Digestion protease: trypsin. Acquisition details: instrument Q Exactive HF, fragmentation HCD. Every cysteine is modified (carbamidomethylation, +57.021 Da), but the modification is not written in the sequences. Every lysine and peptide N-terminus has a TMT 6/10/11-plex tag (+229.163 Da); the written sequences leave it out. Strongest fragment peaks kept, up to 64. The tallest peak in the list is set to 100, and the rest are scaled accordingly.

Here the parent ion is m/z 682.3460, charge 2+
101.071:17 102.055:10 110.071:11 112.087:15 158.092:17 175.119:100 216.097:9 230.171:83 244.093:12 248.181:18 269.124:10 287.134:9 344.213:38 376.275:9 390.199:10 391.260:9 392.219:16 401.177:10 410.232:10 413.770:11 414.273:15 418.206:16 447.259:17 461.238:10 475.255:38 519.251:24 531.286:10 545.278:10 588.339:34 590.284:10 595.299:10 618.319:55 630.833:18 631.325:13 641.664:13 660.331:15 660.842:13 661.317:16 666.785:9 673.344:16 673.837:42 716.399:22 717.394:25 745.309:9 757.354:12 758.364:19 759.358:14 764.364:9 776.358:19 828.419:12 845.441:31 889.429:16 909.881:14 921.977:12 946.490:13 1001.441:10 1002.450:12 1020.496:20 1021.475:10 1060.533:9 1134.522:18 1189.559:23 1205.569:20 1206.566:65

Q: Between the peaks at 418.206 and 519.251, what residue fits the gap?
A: Between the peaks lies a gap of 101.045, matching threonine (T), for which the residue mass is 101.048.

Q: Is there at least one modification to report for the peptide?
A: No.

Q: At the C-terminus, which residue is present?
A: Arginine, R.

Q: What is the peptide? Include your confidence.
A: NMIQETNER
Confidence in the match: 99%

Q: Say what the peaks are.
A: immonium Q 101.071, immonium E 102.055, immonium R-NH3 112.087, y1-NH3 158.092, y1 175.119, internal TN 216.097, intact tag 230.171, internal NE 244.093, y2-NH3 287.134, b1 344.213, y3-NH3 401.177, y3 418.206, a2 447.259, b2 475.255, y4 519.251, b3 588.339, precursor-H2O^2 673.344, precursor-NH3^2 673.837, b4 716.399, y6 776.358, b5-NH3 828.419, b5 845.441, b6 946.490, b7 1060.533

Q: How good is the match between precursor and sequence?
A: theoretical_mz=682.3455; error=+0.7 ppm.

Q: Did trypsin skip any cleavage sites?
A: No.